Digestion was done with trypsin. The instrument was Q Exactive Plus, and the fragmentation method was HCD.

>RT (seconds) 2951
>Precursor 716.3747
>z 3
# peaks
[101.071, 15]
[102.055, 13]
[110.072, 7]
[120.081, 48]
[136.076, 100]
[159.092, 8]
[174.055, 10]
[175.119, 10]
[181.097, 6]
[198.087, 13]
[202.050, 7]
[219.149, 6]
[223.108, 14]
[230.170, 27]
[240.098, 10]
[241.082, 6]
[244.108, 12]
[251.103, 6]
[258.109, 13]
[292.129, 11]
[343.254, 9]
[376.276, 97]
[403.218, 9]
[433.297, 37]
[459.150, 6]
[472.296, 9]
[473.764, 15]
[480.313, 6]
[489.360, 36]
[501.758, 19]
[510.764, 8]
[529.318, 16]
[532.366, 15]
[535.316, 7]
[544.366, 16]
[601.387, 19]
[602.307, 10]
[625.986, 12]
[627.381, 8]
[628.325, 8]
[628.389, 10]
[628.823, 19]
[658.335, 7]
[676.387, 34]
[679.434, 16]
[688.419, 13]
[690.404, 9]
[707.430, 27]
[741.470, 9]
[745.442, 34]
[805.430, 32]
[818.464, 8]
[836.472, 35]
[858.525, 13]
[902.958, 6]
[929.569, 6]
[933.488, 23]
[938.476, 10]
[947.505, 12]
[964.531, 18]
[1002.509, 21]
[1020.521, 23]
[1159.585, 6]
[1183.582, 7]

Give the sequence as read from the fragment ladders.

The precursor at m/z 716.3747 with charge 3+ has a neutral mass of 2146.102 Da.

With water plus a proton (19.018) as the starting point, the y ladder from the C-terminus reads:
y1 376.276: +357.258 = K(+229.16)
y2 489.360: +113.084 = L/I
y 707.430: +218.070 = a gap that could be A + M(+15.99), or M + S
y 836.472: +129.042 = E
y 964.531: +128.059 = Q
From the end of the y ladder to the whole peptide (MH+): 1182.58 = a gap that this step does not resolve

b ladder, read from the N-terminal end, beginning with a proton (1.007):
b1 343.254: +342.247 = L/I with the terminal +229.16
b2 472.296: +129.042 = E
b3 529.318: +57.022 = G
b4 676.387: +147.069 = F
b5 805.430: +129.043 = E
b6 933.488: +128.058 = Q
b7 1020.521: +87.033 = S
b8 1183.582: +163.061 = Y

Result: [TMT6plex]-LEGFEQSYQE[218.070]LK[TMT6plex], incomplete where a mass is shown. Each L may be isoleucine.

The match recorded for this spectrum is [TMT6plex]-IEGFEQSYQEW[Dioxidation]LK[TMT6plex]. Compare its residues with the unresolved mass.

218.070: W[Dioxidation], 218.069 by calculation
The whole peptide comes to 2146.099 Da, against 2146.102 measured.

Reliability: 90%
Peak labels:
376.28	y1 +K[TMT6plex]
489.36	y2 +L
707.43	y3 +W[Dioxidation]
836.47	y4 +E
964.53	y5 +Q
343.25	b1 +[TMT6plex]-I
472.30	b2 +E
529.32	b3 +G
676.39	b4 +F
805.43	b5 +E
933.49	b6 +Q
1020.52	b7 +S
1183.58	b8 +Y
690.40	y3-NH3
818.46	y4-H2O
947.51	y5-NH3
473.76	y5-H2O++
1002.51	b7-H2O
223.11	int(SY-CO)
240.10	int(EQ-H2O)
251.10	int(SY)
258.11	int(EQ)
292.13	int(YQ)
101.07	imm(Q)
102.06	imm(E)
120.08	imm(F)
136.08	imm(Y)
159.09	imm(W)
230.17	tag ion